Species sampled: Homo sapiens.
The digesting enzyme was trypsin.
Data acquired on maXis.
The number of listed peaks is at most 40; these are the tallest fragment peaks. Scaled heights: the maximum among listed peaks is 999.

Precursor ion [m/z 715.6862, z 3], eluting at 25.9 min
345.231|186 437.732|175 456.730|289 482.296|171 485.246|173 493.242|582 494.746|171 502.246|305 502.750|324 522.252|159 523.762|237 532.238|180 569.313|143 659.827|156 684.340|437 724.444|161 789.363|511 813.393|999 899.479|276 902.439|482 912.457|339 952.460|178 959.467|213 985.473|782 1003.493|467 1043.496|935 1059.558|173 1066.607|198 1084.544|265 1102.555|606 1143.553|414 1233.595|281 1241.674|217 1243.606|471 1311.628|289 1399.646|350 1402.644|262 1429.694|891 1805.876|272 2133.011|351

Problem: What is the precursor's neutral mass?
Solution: 2144.037 Da [(m/z − 1.00728) × 3].

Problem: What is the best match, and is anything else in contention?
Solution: MRPSTDTITVMVEN[Deamidated]SHGLR
Confidence: confident, 99%
Alternative assignments: -

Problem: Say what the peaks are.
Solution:
m/z 345.231: y3
m/z 456.730: y8²⁺
m/z 493.242: b9-H2O²⁺
m/z 502.246: b9²⁺
m/z 502.750: b9²⁺ M+1
m/z 522.252: y9²⁺
m/z 569.313: y5
m/z 684.340: y6
m/z 789.363: b7
m/z 813.393: y7
m/z 902.439: b8
m/z 912.457: y8
m/z 985.473: b9-H2O
m/z 1003.493: b9
m/z 1043.496: y9
m/z 1084.544: b10-H2O
m/z 1102.555: b10
m/z 1233.595: b11
m/z 1243.606: y11

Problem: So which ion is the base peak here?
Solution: What appears at m/z 813.393 is y7, namely the last 7 residues (ENSHGLR), charge 1+.

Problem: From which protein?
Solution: Complement C4-A (C4A, P0C0L4), residues 167 to 185; number of other genes with the same peptide: 1.